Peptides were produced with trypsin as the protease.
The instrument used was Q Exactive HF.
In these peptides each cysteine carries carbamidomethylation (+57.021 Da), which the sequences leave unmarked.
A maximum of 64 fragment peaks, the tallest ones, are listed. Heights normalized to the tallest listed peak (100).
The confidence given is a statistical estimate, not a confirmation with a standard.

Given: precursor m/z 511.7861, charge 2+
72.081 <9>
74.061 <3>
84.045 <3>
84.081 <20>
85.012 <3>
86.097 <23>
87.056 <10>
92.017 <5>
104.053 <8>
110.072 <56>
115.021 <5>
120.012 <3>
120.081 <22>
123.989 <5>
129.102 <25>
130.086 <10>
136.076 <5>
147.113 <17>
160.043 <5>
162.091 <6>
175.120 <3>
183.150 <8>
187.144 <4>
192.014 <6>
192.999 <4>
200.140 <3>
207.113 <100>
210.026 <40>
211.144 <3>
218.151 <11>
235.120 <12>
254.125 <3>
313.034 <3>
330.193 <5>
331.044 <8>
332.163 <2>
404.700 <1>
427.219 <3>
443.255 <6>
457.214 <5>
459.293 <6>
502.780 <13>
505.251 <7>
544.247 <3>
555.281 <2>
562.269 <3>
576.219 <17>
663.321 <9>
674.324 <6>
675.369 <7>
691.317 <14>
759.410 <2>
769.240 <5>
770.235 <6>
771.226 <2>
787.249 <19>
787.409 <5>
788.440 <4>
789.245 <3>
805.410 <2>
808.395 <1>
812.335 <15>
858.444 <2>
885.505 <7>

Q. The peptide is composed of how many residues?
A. 10 residues.

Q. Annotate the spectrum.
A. 74.061: imm(T); 84.081: imm(K-NH3); 86.097: imm(L/I); 110.072: imm(H); 129.102: y1-H2O; 130.086: y1-NH3; 147.113: y1; 200.140: y2-H2O; 218.151: y2; 235.120: b2; 330.193: b3-H2O; 427.219: PLTD internal; 443.255: y9²⁺; 459.293: y5; 502.780: prec-H2O²⁺; 555.281: PLTDAG internal; 674.324: b7-H2O; 675.369: y7; 787.409: b8-H2O; 788.440: y8; 805.410: b8; 858.444: b9-H2O; 885.505: y9

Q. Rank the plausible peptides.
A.
1. HPLTDAGIAK (99%)

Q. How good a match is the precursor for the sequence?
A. By calculation the m/z is 511.7851, which means an error of +2.0 ppm.

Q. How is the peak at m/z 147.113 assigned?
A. You are looking at y1 at m/z 147.113, which corresponds to the last residue (K), charge 1+.

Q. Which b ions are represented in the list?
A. b2 and b8.

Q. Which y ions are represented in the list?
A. y1, y2, y5, y7, y8 and y9.